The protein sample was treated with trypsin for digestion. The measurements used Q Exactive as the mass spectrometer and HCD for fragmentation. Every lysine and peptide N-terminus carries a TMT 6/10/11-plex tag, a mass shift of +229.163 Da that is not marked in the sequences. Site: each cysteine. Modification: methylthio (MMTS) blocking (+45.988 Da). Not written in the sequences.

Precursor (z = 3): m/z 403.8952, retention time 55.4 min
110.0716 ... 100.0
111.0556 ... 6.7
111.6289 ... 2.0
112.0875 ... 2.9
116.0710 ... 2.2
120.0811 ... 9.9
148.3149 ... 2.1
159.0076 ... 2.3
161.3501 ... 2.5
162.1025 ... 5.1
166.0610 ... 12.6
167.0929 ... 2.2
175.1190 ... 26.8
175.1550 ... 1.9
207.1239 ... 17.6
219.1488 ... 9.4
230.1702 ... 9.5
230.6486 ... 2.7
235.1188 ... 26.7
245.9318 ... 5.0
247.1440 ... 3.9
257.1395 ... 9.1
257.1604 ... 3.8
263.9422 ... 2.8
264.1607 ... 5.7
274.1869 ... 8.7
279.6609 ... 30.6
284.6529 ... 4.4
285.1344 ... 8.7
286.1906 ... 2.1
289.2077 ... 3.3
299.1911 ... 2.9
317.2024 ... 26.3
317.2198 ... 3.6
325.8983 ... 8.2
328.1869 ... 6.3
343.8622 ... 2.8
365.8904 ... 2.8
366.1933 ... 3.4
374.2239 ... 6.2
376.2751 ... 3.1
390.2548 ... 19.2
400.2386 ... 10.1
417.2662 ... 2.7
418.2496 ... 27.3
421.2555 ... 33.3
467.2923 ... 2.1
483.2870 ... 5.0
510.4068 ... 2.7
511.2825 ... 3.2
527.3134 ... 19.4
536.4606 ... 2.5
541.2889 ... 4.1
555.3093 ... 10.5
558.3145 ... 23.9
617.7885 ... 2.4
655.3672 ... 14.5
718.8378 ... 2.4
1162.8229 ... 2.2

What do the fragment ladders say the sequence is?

From precursor m/z 403.8952 and charge 3+, the neutral mass comes to 1208.664 Da.

The y ions, taken from the C-terminus, build up from water plus a proton (19.018):
y1 175.1190: +156.1012 = R
y2 274.1869: +99.0679 = V
y3 421.2555: +147.0686 = F
y4 558.3145: +137.0590 = H
y5 655.3672: +97.0527 = P
End of the y ladder to MH+: 554.30 = an unresolved gap

b ladder, read from the N-terminal end, beginning with a proton (1.007):
b1 317.2024: +316.1951 = S with the terminal +229.16
b2 418.2496: +101.0472 = T
b3 555.3093: +137.0597 = H

For the matched peptide, STHPHFVR, the calculated mass is 1208.662 Da.

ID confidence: 99%
Labelled peaks: 175.1190 -> y_1, 274.1869 -> y_2, 421.2555 -> y_3, 558.3145 -> y_4, 279.6609 -> y_4^2, 655.3672 -> y_5, 328.1869 -> y_5^2, 317.2024 -> b_1, 418.2496 -> b_2, 555.3093 -> b_3, 257.1604 -> y_2-NH3, 541.2889 -> y_4-NH3, 400.2386 -> b_2-H2O, 289.2077 -> a_1, 390.2548 -> a_2, 527.3134 -> a_3, 207.1239 -> HP-CO internal, 219.1488 -> FV-CO internal, 235.1188 -> HP internal, 247.1440 -> FV internal, 257.1395 -> HF-CO internal, 285.1344 -> HF internal, 110.0716 -> immonium H, 112.0875 -> immonium R-NH3, 120.0811 -> immonium F, 230.1702 -> cleaved tag